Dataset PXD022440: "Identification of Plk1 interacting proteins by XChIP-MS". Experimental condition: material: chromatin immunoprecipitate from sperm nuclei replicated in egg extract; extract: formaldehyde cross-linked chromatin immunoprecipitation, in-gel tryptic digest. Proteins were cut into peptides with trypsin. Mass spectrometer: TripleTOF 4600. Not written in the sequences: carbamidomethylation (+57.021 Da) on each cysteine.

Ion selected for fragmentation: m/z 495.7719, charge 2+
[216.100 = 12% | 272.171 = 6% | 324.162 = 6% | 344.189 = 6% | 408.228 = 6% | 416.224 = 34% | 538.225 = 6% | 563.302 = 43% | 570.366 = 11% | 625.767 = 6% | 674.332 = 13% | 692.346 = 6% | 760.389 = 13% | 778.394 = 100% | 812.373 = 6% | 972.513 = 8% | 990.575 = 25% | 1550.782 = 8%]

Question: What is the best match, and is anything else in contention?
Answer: LVSQFGSPR (confidence 0.99)

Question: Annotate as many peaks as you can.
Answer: y2 272.17; y4 416.22; y5 563.30; y7 778.39; y6-NH3 674.33; int. SQ 216.10

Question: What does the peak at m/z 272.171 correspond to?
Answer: Peak at m/z 272.171, assigned y2: the last 2 residues (PR), charge 1+.

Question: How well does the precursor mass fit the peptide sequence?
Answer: Theoretical m/z 495.7720; mass error -0.2 ppm.